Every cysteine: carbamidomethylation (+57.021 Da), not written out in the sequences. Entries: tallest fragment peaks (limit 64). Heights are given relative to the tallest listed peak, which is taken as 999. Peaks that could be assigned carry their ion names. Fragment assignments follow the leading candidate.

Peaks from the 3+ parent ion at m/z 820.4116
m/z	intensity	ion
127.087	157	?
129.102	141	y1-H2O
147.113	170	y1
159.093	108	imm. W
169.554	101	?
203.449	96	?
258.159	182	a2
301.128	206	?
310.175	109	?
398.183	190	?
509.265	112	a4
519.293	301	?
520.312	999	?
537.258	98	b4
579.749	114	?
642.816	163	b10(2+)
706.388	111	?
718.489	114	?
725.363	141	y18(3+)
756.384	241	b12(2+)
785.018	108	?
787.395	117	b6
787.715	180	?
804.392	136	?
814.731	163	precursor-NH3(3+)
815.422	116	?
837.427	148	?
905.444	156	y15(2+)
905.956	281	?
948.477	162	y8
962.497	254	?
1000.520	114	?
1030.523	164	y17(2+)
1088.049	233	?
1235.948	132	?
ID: VWNHLHRPEDVQWSVDNSLK
Reliability: fairly high
PTMs: none
Formula: C110H163N33O32
Matched intensity: 34%
Taxon: Aspergillus oryzae
Measured neutral mass: 2458.213 Da
Order taken from the database: V1-W2, R7-D10, V11-Q12, W13-L19

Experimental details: Organisms in this study: Lathyrus oleraceus and Aspergillus oryzae RIB40. Experimental condition: material: aqueous extract of colonized pea; time: 7 days; medium: whole yellow pea (solid-state fermentation). Digested with trypsin. Spectra from Orbitrap Exploris 480.